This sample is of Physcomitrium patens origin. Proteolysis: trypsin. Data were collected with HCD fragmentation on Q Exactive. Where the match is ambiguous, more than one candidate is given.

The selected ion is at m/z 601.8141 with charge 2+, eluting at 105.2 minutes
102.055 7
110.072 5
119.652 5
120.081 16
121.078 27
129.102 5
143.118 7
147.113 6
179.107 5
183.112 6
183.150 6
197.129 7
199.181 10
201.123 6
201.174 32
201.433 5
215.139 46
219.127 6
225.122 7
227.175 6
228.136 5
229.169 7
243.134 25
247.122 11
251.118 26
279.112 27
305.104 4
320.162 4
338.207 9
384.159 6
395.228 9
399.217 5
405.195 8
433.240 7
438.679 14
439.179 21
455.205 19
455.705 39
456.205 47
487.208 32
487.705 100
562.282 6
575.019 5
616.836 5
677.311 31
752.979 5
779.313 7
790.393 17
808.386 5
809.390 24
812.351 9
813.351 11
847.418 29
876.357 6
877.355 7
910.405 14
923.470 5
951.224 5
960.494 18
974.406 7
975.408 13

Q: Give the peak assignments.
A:
mz,ion
215.139,a2+
677.311,y6+
847.418,y8+
243.134,b2+
960.494,y9+
790.393,y7+
395.228,b4-H2O+
338.207,b3-H2O+
433.240,y4+
225.122,b2-H2O+
102.055,a1+
562.282,y5+
147.113,y1+
201.123,y2-NH3+
129.102,y1-H2O+

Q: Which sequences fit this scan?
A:
* ELLGIDESQAK [90%]

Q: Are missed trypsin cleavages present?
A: It has none.